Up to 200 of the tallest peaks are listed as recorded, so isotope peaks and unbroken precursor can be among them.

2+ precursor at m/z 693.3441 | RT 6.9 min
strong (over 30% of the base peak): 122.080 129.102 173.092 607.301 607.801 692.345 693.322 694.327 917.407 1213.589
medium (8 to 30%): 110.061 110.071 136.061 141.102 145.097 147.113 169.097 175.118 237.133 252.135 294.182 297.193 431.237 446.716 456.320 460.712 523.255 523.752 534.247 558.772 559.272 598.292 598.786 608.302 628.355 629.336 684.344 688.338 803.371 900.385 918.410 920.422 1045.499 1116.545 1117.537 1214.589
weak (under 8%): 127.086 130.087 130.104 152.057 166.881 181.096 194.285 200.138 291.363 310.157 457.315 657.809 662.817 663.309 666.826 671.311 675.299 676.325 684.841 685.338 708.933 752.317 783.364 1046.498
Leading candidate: ATPAKNDQEHFK 99%
Formula: C60H92N18O20; Theoretical neutral mass: 1384.6735 Da; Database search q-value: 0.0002; Observed mass: 1384.674 Da; Order not shown by the fragments: A1-T2, Q8-E9
Fragment ions: 147.11 = y1, 294.18 = y2, 431.24 = y3, 688.34 = y5, 803.37 = y6, 917.41 = y7, 1045.50 = y8, 523.26 = y8^2, 1116.55 = y9, 558.77 = y9^2, 1213.59 = y10, 607.30 = y10^2, 173.09 = b2, 129.10 = y1-18, 130.09 = y1-17, 671.31 = y5-17, 900.39 = y7-17, 598.29 = y10-18^2, 598.79 = y10-17^2, 252.14 = b3-18, 145.10 = a2, 684.34 = parent-18^2, 141.10 = int PA-28, 169.10 = int PA, 200.14 = int AK, 297.19 = int PAK, 110.07 = Imm-H, 130.10 = y1-18+i, 523.75 = y8^2+i, 559.27 = y9^2+i, 607.80 = y10^2+i, 608.30 = y10^2+2i, 684.84 = parent-18^2+i, 685.34 = parent-18^2+2i, 918.41 = y7+i, 1046.50 = y8+i, 1214.59 = y10+i

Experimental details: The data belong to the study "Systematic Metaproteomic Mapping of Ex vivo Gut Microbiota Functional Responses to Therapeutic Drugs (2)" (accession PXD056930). Sample details: organism: human gut metagenome; material: feces (ex vivo cultured gut microbiota). The protein sample was treated with trypsin for digestion. The mass spectrometer used was Orbitrap Exploris 480, with HCD as the fragmentation method.